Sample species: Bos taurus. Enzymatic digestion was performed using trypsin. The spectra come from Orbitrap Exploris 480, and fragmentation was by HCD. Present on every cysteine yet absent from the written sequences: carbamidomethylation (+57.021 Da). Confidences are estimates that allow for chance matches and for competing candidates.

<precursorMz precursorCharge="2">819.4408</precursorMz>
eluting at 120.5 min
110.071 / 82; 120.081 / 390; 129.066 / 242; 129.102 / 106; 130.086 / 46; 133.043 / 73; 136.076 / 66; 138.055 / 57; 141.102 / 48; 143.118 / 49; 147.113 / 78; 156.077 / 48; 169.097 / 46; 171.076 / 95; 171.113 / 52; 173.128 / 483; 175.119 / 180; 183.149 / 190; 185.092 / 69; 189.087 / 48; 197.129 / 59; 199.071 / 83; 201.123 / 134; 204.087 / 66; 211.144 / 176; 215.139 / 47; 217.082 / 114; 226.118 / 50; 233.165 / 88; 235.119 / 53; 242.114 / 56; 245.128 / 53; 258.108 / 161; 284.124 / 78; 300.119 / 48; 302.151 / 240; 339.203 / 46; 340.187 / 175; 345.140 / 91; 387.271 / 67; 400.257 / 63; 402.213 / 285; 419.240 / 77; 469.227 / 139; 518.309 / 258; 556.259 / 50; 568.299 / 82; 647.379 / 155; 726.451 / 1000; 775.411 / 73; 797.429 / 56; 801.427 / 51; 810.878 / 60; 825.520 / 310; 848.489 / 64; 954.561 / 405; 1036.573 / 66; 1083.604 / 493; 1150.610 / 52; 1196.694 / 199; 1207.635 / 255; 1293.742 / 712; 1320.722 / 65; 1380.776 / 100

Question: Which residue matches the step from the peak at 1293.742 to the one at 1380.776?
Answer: That is a gap of 87.034, so it matches serine (S) (residue mass 87.032).

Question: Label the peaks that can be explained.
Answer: b2 129.066 | y1 175.119 | PL-CO internal 183.149 | SP internal 185.092 | ES-CO internal 189.087 | VP internal 197.129 | ES-H2O internal 199.071 | PL internal 211.144 | ES internal 217.082 | b3 258.108 | PLE internal 340.187 | b4 345.140 | y3 387.271 | PLEE internal 469.227 | PLEEV internal 568.299 | y11²⁺ 647.379 | y6 726.451 | y7 825.520 | y8 954.561 | y9 1083.604 | y10 1196.694 | y11 1293.742 | y12 1380.776

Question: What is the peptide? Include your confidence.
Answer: GAESPLEEVPLEVLR (secure, 99%)